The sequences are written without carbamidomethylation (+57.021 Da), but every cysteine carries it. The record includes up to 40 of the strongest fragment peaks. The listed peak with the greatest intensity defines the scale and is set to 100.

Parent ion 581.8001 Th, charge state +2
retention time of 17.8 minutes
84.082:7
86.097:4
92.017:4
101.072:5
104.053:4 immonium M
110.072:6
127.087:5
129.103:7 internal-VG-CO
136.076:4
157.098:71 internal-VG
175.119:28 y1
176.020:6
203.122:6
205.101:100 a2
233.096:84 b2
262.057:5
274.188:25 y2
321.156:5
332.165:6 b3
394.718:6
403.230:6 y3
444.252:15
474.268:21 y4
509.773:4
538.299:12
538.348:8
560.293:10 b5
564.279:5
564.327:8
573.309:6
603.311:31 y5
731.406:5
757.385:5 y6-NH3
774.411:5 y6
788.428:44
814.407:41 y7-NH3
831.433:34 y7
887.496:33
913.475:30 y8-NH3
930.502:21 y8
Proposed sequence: TMVGK[Carbamyl]EAEVR
Probability: 85%
Other contenders: [Carbamyl]-TMVGKEAEVR - 5%
PTMs: carbamylation on K5
Formula: C47H83N15O17S
Calculated monoisotopic mass: 1161.5812 Da
Intensity explained: 72%
Backbone bonds with an ion: 8 of 9
Protein match: Protease Do (degP, A0A0S4KWP4)
Protein positions: 360-369
Precursor neutral mass: 1161.586 Da

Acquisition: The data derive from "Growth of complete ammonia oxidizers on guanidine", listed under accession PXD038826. This one is from Candidatus Nitrospira inopinata. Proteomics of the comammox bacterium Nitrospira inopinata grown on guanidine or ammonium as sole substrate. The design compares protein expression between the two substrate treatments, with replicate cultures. The proteins were cleaved with trypsin. Fragmentation was carried out by HCD, with Q Exactive HF as the instrument.